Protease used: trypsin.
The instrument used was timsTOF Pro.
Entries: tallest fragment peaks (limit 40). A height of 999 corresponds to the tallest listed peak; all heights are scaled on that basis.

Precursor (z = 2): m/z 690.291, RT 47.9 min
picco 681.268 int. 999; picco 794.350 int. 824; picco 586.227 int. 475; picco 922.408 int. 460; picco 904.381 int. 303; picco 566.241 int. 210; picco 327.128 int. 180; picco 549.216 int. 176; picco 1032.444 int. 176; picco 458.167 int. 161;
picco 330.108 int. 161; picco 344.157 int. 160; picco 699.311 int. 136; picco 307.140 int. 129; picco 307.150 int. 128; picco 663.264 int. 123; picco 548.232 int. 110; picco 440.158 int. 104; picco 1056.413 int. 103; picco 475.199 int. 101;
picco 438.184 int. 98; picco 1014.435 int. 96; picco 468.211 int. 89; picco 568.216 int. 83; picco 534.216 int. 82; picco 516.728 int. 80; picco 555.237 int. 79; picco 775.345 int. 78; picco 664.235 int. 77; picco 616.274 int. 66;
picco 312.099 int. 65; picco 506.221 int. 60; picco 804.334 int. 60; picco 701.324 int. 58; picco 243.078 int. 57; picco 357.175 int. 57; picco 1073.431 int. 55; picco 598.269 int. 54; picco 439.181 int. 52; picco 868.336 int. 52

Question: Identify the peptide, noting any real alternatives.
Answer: [-17.0265]-QMSQQLDQMC[+57.0215]K
Assignment confidence: almost certain, 99%

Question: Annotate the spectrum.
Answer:
y5 681.268
y6 794.350
b5 586.227
y7 922.408
y4 566.241
y4-17 549.216
y8-18 1032.444
b4 458.167
b3 330.108
int SQQ 344.157
b6 699.311
y2 307.140
y5-18 663.264
y4-18 548.232
b4-18 440.158
b9-17 1056.413
y3 438.184
b5-18 568.216
y8-18^2 516.728
y5-17 664.235
b3-18 312.099
b2 243.078
int QLD 357.175
b9 1073.431